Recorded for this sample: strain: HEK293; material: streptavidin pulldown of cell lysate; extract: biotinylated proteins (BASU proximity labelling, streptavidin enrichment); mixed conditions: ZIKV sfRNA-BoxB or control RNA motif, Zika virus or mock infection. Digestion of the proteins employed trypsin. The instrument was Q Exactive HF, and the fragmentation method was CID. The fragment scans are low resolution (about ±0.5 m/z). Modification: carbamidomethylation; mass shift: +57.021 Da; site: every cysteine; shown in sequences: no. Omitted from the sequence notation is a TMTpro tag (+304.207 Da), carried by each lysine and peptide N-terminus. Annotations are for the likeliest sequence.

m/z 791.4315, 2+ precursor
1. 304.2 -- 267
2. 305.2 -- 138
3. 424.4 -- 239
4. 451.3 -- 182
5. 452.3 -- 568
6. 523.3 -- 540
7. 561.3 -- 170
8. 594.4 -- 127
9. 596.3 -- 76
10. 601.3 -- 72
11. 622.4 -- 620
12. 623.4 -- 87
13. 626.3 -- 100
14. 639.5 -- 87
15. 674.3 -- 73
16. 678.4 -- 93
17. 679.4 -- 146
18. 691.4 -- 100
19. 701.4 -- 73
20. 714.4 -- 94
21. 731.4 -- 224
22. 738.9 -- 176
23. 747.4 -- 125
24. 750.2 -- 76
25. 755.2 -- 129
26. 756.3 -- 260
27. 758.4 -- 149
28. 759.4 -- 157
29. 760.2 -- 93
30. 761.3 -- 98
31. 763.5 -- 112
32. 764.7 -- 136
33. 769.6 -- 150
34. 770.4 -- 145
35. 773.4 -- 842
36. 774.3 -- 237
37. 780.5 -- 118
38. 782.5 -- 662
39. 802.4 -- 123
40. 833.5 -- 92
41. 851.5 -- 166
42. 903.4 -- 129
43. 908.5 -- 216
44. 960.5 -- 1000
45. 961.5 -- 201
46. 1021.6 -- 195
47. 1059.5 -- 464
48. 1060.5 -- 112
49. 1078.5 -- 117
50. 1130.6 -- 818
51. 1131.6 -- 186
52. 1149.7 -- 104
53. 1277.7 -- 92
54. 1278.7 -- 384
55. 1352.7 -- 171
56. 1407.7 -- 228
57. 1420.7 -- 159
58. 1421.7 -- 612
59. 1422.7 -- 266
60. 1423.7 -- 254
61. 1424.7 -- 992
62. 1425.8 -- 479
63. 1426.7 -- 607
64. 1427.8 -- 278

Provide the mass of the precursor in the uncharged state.
Evaluating 2 × (m/z − 1.00728) gives 1580.848 Da.

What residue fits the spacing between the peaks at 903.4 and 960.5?
For a gap of 57.1, the match is glycine (G), with residue mass 57.0.

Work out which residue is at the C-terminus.
Arginine, i.e. R.

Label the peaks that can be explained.
304.2 y2
424.4 a1
452.3 b1
523.3 b2
561.3 y5
594.4 a3
622.4 b3
623.4 b3 iso1
674.3 y6
679.4 b4
714.4 y7-NH3
731.4 y7
780.5 b5
782.5 p-H2O++
802.4 y8
833.5 b6-H2O
851.5 b6
903.4 y9
908.5 b7
960.5 y10
961.5 y10 iso1
1021.6 b8
1059.5 y11
1060.5 y11 iso1
1078.5 b9
1130.6 y12
1131.6 y12 iso1
1149.7 b10
1278.7 b11
1407.7 b12

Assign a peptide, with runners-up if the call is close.
FAVGTAGLGAEER
Probability correct: 99%